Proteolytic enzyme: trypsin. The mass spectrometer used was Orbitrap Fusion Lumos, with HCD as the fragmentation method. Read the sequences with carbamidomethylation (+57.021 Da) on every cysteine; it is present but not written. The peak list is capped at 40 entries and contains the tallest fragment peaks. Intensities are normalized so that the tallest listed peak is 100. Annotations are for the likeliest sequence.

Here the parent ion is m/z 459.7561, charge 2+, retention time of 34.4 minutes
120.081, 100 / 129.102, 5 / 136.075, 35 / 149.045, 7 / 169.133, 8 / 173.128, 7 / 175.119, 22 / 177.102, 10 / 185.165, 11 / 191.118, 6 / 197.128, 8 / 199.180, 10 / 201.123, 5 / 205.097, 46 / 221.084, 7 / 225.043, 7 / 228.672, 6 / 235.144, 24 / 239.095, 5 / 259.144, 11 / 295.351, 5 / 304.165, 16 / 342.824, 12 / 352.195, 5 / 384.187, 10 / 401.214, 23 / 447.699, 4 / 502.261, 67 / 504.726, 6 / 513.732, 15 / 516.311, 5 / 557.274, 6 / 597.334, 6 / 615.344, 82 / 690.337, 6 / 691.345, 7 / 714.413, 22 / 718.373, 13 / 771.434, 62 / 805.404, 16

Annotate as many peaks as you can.
120.08 is F immonium, 175.12 is y1, 177.10 is a2, 205.10 is b2, 304.17 is b3, 384.19 is y3-NH3, 401.21 is y3, 502.26 is y4, 597.33 is b6-H2O, 615.34 is b6, 714.41 is y6, 771.43 is y7

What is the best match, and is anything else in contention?
FGVITPER (firm)